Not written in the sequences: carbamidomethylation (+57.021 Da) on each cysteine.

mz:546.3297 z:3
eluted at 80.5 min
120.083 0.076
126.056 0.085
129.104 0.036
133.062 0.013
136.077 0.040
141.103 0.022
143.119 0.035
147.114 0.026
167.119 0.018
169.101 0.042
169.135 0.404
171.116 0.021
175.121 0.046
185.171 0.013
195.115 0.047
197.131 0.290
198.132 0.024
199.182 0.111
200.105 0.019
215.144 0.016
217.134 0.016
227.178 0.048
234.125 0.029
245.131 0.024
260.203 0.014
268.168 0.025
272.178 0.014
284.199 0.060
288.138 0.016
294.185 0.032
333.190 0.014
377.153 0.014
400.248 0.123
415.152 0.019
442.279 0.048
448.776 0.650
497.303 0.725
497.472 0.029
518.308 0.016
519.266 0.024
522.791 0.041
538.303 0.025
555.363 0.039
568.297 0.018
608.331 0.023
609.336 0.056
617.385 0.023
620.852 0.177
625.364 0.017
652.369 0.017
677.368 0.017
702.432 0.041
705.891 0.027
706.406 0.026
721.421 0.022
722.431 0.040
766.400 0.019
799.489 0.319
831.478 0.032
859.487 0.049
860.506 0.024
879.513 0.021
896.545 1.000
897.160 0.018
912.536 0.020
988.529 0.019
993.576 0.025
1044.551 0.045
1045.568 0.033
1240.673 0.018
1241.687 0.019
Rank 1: ILGLPVGQHIYLSAR - highly likely, 90%
Mods: none
Molecular formula: C76H125N21O19
Precursor mass error: +12.9 ppm
Share of listed intensity explained: 14%
Cleavages seen: 9 of 14
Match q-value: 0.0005
Protein: NADH-cytochrome b5 reductase 3 (CYB5R3, P00387)
Protein positions: 70-84
Protein's organism: Homo sapiens
Measured neutral mass: 1635.967 Da
Cleavage: one end was not made by the enzyme
Order not shown by the fragments: P5-V6, G7-Q8, Y11-L12, S13-A14
What each peak is: imm Y at 136.077, y1 at 175.121, a2 at 199.182, b2 at 227.178, b3 at 284.199, y3 at 333.190, y9++ at 522.791, y5 at 609.336, y11++ at 620.852, y13++ at 705.891, y6 at 722.431, y7 at 859.487, y9 at 1044.551, y11 at 1240.673, y11 M+1 at 1241.687

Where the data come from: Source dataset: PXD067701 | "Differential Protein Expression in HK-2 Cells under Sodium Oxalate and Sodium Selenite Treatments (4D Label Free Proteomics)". Sampled organism(s): Homo sapiens. The sample: strain: HK-2; material: cells. Digest: trypsin. Instrument: Q Exactive, HCD.